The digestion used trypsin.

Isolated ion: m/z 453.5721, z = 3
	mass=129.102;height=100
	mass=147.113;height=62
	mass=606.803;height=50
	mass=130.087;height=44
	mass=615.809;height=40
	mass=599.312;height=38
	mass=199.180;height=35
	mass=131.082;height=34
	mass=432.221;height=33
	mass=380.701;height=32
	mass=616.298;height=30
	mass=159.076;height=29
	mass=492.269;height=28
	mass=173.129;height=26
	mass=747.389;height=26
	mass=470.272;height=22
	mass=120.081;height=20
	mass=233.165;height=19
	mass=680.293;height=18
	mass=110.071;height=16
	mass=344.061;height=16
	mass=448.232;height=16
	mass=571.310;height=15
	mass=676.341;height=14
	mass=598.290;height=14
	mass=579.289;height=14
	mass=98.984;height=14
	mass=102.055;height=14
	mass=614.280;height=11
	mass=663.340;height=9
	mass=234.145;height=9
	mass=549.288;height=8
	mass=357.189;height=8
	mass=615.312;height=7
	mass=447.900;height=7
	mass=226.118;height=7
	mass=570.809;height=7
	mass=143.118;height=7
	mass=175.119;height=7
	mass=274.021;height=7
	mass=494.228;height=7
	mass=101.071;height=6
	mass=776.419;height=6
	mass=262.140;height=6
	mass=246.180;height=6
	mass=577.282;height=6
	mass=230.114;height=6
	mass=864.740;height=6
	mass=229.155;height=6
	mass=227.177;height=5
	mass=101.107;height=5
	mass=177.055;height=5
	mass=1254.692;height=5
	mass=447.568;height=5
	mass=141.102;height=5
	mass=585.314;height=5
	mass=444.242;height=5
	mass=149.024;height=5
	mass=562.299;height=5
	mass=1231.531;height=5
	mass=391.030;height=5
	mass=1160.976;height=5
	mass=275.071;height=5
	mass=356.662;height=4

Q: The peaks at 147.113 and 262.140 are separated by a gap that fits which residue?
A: Observed 115.027, residue mass 115.027, matched to aspartate (D).

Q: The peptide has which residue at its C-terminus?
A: Lysine [K].

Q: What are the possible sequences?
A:
  REALELRDNDK: 99%

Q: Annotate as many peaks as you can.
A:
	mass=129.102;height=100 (y1-18)
	mass=147.113;height=62 (y1)
	mass=606.803;height=50 (b10^2+)
	mass=130.087;height=44 (y1-17)
	mass=615.809;height=40 (?)
	mass=599.312;height=38 (b5)
	mass=199.180;height=35 (?)
	mass=131.082;height=34 (?)
	mass=432.221;height=33 (?)
	mass=380.701;height=32 (y6^2+)
	mass=616.298;height=30 (?)
	mass=159.076;height=29 (?)
	mass=492.269;height=28 (b8^2+)
	mass=173.129;height=26 (?)
	mass=747.389;height=26 (?)
	mass=470.272;height=22 (b4)
	mass=120.081;height=20 (?)
	mass=233.165;height=19 (?)
	mass=680.293;height=18 (?)
	mass=110.071;height=16 (?)
	mass=344.061;height=16 (?)
	mass=448.232;height=16 (?)
	mass=571.310;height=15 (?)
	mass=676.341;height=14 (?)
	mass=598.290;height=14 (b10-17^2+)
	mass=579.289;height=14 (?)
	mass=98.984;height=14 (?)
	mass=102.055;height=14 (immonium E)
	mass=614.280;height=11 (?)
	mass=663.340;height=9 (?)
	mass=234.145;height=9 (?)
	mass=549.288;height=8 (b9^2+)
	mass=357.189;height=8 (b3)
	mass=615.312;height=7 (?)
	mass=447.900;height=7 (p-17^3+)
	mass=226.118;height=7 (?)
	mass=570.809;height=7 (?)
	mass=143.118;height=7 (?)
	mass=175.119;height=7 (?)
	mass=274.021;height=7 (?)
	mass=494.228;height=7 (?)
	mass=101.071;height=6 (?)
	mass=776.419;height=6 (?)
	mass=262.140;height=6 (y2)
	mass=246.180;height=6 (?)
	mass=577.282;height=6 (?)
	mass=230.114;height=6 (?)
	mass=864.740;height=6 (?)
	mass=229.155;height=6 (?)
	mass=227.177;height=5 (?)
	mass=101.107;height=5 (immonium K)
	mass=177.055;height=5 (?)
	mass=1254.692;height=5 (?)
	mass=447.568;height=5 (p-18^3+)
	mass=141.102;height=5 (?)
	mass=585.314;height=5 (?)
	mass=444.242;height=5 (?)
	mass=149.024;height=5 (?)
	mass=562.299;height=5 (?)
	mass=1231.531;height=5 (?)
	mass=391.030;height=5 (?)
	mass=1160.976;height=5 (?)
	mass=275.071;height=5 (?)
	mass=356.662;height=4 (?)